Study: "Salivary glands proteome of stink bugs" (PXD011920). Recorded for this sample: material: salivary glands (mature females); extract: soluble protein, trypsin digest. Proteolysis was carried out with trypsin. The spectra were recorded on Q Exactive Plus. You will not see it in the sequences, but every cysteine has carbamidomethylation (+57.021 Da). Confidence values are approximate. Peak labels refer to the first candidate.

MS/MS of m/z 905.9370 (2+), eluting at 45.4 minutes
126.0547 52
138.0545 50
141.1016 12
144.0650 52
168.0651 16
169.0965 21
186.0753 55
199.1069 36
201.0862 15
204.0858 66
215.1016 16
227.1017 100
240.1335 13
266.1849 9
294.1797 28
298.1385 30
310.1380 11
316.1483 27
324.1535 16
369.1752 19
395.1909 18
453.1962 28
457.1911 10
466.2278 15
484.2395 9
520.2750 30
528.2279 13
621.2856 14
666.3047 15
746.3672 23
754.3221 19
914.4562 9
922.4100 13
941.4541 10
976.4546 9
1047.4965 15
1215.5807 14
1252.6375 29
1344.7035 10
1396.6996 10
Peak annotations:
m/z 941.4541: y(7)
m/z 1252.6375: y(10) +PTL
m/z 1396.6996: y(12) +GS
m/z 215.1016: b(2) +VD
Match: VDAEGSPTLLNCLMYK
Reliability: fairly confident, 90%
Chemical formula: C78H127N19O26S2
Monoisotopic mass: 1809.8641 Da
Mass error: -2.6 ppm
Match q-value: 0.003
Stretches of unproven order: V1-D2, A3-E4, G5-S6, P7-L9, L10-K16